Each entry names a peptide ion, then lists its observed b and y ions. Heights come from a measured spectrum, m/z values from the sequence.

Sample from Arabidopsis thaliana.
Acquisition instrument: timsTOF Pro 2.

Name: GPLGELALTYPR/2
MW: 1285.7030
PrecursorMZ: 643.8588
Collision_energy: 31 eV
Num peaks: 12
325.187 43 b4
435.235 74 y3
454.230 74 b5
536.283 100 y4
567.314 69 b6
649.367 85 y5
720.404 50 y6
751.435 30 b8
833.488 84 y7
962.531 33 y8
1015.546 38 b10
1019.552 56 y9

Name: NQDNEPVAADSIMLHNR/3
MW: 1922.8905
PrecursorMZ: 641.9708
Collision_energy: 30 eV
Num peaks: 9
426.221 83 y3
539.305 38 y4
564.285 100 y10²⁺
662.346 89 y12²⁺
670.345 35 y5
783.429 43 y6
797.342 65 b7
985.488 51 y8
1226.631 48 y11

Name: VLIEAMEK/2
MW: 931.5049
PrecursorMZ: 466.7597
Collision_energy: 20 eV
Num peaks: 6
213.160 74 b2
407.196 50 y3
478.233 26 y4
607.276 100 y5
720.360 100 y6
833.444 42 y7

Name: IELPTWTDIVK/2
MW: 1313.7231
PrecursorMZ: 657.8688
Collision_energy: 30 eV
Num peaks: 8
243.134 13 b2
356.218 10 b3
575.340 56 y5
761.419 39 y6
862.467 40 y7
959.520 100 y8
1072.604 20 y9
1201.646 24 y10

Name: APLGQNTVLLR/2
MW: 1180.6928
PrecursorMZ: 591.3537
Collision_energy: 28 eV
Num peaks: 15
288.203 35 y2
339.203 35 b4
401.287 19 y3
467.261 35 b5
500.355 21 y4
581.304 15 b6
601.403 27 y5
682.352 55 b7
715.446 29 y6
781.420 26 b8
843.505 51 y7
900.526 100 y8
1007.588 26 b10
1013.610 42 y9
1110.663 5 y10

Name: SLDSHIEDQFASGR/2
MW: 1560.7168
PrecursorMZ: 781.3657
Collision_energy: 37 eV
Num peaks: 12
319.172 53 y3
390.210 79 y4
540.241 46 b5
653.325 100 b6
665.337 58 y6
780.363 22 y7
782.368 88 b7
897.395 52 b8
909.406 49 y8
1022.490 44 y9
1025.453 47 b9
1361.608 25 y12

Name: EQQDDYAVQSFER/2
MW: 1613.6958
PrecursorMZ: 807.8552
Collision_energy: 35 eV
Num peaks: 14
451.230 16 y3
501.194 34 b4
538.262 89 y4
666.321 57 y5
765.389 59 y6
779.284 47 b6
836.426 100 y7
949.390 40 b8
999.489 37 y8
1077.448 23 b9
1114.516 29 y9
1164.480 48 b10
1229.543 37 y10
1357.602 45 y11

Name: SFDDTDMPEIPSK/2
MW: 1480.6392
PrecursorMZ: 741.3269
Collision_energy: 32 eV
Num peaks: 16
235.108 28 b2
331.198 100 y3
444.282 44 y4
465.162 49 b4
566.209 34 b5
670.377 70 y6
681.236 58 b6
801.417 28 y7
812.277 32 b7
909.329 18 b8
916.444 28 y8
1017.492 29 y9
1038.372 59 b9
1132.519 56 y10
1151.456 43 b10
1247.546 12 y11

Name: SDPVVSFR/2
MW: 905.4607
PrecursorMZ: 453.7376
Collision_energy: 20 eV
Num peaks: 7
300.119 71 b3
399.187 57 b4
409.219 29 y3
498.256 37 b5
508.288 100 y4
607.356 18 y5
704.409 33 y6

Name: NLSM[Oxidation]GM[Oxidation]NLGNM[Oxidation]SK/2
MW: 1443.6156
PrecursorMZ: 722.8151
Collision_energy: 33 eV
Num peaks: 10
234.145 79 y2
462.202 99 b4
552.245 63 y5
665.329 64 y6
893.386 58 b8
926.407 66 y8
983.428 81 y9
1130.464 16 y10
1217.496 58 y11
1298.517 100 b12

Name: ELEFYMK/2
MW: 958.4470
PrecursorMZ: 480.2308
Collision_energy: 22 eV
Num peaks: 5
278.153 64 y2
441.217 84 y3
588.285 77 y4
717.328 76 y5
830.412 100 y6

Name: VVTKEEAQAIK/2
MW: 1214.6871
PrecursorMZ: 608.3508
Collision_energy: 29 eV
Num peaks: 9
530.330 30 y5
659.372 46 y6
686.372 61 b6
788.415 60 y7
885.468 66 b8
916.510 42 y8
956.505 54 b9
1017.557 100 y9
1116.626 38 y10

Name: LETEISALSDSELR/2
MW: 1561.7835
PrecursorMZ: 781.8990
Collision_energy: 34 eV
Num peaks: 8
243.134 100 b2
473.224 44 b4
586.308 96 b5
619.305 35 y5
706.337 89 y6
819.421 66 y7
977.490 66 y9
1320.664 64 y12